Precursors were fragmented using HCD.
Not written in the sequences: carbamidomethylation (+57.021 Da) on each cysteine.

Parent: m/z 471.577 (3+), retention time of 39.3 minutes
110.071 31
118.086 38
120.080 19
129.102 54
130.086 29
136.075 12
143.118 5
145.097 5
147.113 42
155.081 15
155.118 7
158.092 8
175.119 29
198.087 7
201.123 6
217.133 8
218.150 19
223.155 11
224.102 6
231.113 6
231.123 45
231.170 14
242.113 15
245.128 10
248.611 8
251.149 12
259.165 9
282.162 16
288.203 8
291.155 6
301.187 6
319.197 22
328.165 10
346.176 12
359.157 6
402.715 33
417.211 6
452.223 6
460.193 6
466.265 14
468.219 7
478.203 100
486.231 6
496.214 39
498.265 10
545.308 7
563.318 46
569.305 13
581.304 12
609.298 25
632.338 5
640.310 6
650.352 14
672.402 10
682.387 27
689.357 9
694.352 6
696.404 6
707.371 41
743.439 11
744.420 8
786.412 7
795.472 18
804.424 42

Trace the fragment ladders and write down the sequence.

The precursor is at m/z 471.577, its charge is 3+, and its neutral mass is 1411.709 Da.

From the C-terminus, the y series, with water plus one proton (19.018) as its origin:
y1 147.113: +128.095 = K
y2 218.150: +71.037 = A
y3 319.197: +101.047 = T
y4 466.265: +147.068 = F
y5 563.318: +97.053 = P
y6 650.352: +87.034 = S
y7 707.371: +57.019 = G
y8 804.424: +97.053 = P
Gap between the last y ion and the whole peptide (MH+): 608.29 = a stretch of undetermined residues

With a proton (1.007) as the starting point, the b ladder from the N-terminus reads:
b? 359.157: +358.150 = a stretch of undetermined residues
b? 496.214: +137.057 = H
b? 609.298: +113.084 = L/I

Together the steps give [358.150]HLPGSPFTAK, with each open stretch written as its mass. L stands for leucine or isoleucine, which have the same mass.

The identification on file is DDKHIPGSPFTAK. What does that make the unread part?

The gap of 358.150 is DDK, calculated 358.149.
The whole peptide comes to 1411.710 Da, against 1411.709 measured.

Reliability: near certain
Peak identities: 110.071 is imm H | 120.080 is imm F | 129.102 is y1-H2O+ | 130.086 is y1-NH3+ | 147.113 is y1+ | 155.081 is internal PG | 201.123 is y2-NH3+ | 217.133 is internal PF-CO | 218.150 is y2+ | 223.155 is internal HI-CO | 224.102 is internal PGS-H2O | 242.113 is internal PGS | 245.128 is internal PF | 248.611 is b4++ | 251.149 is internal HI | 282.162 is y5++ | 301.187 is y3-H2O+ | 319.197 is y3+ | 328.165 is internal PFT-H2O | 346.176 is internal PFT | 359.157 is b3+ | 402.715 is y8++ | 417.211 is internal PFTA | 466.265 is y4+ | 468.219 is a4+ | 478.203 is b4-H2O+ | 486.231 is internal PGSPF | 496.214 is b4+ | 545.308 is y5-H2O+ | 563.318 is y5+ | 581.304 is a5+ | 609.298 is b5+ | 632.338 is y6-H2O+ | 650.352 is y6+ | 689.357 is y7-H2O+ | 707.371 is y7+ | 786.412 is y8-H2O+ | 804.424 is y8+